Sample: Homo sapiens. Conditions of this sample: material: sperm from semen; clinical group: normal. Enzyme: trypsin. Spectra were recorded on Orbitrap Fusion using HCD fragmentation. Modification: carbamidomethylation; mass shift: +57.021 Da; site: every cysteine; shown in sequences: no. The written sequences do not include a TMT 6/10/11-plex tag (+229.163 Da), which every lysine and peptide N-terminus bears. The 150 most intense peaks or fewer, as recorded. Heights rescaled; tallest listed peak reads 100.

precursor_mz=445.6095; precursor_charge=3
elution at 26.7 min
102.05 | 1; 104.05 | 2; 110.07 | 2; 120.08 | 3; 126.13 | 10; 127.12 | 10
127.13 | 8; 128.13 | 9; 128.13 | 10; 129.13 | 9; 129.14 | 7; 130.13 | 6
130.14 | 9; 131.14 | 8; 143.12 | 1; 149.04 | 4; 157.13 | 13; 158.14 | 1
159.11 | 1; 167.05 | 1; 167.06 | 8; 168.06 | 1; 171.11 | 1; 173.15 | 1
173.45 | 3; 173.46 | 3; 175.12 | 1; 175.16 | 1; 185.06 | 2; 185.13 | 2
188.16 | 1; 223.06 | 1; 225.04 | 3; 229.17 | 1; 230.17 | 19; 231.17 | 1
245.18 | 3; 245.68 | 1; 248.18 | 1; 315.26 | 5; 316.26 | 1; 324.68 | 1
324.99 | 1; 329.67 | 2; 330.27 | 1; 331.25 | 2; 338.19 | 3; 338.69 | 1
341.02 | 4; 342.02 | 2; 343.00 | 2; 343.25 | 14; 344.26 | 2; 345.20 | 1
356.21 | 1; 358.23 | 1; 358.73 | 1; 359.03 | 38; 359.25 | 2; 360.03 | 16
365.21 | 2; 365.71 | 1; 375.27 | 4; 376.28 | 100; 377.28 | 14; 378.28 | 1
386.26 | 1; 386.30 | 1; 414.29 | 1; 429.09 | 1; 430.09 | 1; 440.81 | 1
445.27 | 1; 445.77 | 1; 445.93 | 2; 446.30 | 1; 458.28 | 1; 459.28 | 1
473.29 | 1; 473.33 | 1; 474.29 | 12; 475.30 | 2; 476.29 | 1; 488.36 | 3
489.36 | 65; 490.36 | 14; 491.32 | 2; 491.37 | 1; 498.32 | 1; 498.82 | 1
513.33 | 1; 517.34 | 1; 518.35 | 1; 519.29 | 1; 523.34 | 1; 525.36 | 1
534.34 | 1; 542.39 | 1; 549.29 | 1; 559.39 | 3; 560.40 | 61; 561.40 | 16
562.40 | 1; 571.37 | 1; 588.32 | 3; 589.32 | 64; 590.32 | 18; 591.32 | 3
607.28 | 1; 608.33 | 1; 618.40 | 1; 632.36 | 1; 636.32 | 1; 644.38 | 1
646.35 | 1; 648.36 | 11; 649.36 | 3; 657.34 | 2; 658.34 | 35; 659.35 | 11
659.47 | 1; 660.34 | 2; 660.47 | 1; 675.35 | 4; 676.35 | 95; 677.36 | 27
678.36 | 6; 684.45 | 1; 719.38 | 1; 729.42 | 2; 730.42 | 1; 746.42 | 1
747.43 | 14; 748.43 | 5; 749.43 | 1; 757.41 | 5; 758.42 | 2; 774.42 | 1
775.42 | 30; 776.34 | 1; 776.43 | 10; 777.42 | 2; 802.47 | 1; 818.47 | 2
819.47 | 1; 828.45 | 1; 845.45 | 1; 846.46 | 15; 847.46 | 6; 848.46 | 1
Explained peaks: 376.28 -> y1+ | 489.36 -> y2+ | 245.18 -> y2++ | 560.40 -> y3+ | 659.47 -> y4+ | 343.25 -> b1+ | 474.29 -> b2+ | 589.32 -> b3+ | 676.35 -> b4+ | 775.42 -> b5+ | 846.46 -> b6+ | 359.25 -> y1-NH3+ | 542.39 -> y3-H2O+ | 658.34 -> b4-H2O+ | 757.41 -> b5-H2O+ | 828.45 -> b6-H2O+ | 315.26 -> a1+ | 648.36 -> a4+ | 747.43 -> a5+ | 818.47 -> a6+ | 143.12 -> internal VA-CO | 157.13 -> internal AL-CO | 171.11 -> internal VA | 185.13 -> internal AL | 104.05 -> immonium M | 230.17 -> cleaved tag | 126.13 -> reporter | 127.12 -> reporter | 127.13 -> reporter | 128.13 -> reporter | 128.13 -> reporter | 129.13 -> reporter | 129.14 -> reporter | 130.13 -> reporter | 130.14 -> reporter | 131.14 -> reporter | 158.14 -> internal AL-CO M+1 | 231.17 -> cleaved tag M+1 | 245.68 -> y2++ M+1 | 316.26 -> a1+ M+1 | 344.26 -> b1+ M+1 | 377.28 -> y1+ M+1 | 378.28 -> y1+ M+2 | 475.30 -> b2+ M+1 | 490.36 -> y2+ M+1 | 491.37 -> y2+ M+2 | 561.40 -> y3+ M+1 | 562.40 -> y3+ M+2 | 590.32 -> b3+ M+1 | 591.32 -> b3+ M+2 | 649.36 -> a4+ M+1 | 659.35 -> b4-H2O+ M+1 | 660.34 -> b4-H2O+ M+2 | 660.47 -> y4+ M+1 | 677.36 -> b4+ M+1 | 678.36 -> b4+ M+2 | 748.43 -> a5+ M+1 | 749.43 -> a5+ M+2 | 758.42 -> b5-H2O+ M+1 | 776.43 -> b5+ M+1 | 777.42 -> b5+ M+2 | 819.47 -> a6+ M+1 | 847.46 -> b6+ M+1
Hits:
1) LMDSVALK (confidence 99%)
Modifications: only the fixed ones; Intensity explained: 82%; Backbone bonds with an ion: 7 of 7; Observed mass: 1333.807 Da; Order taken from the database: none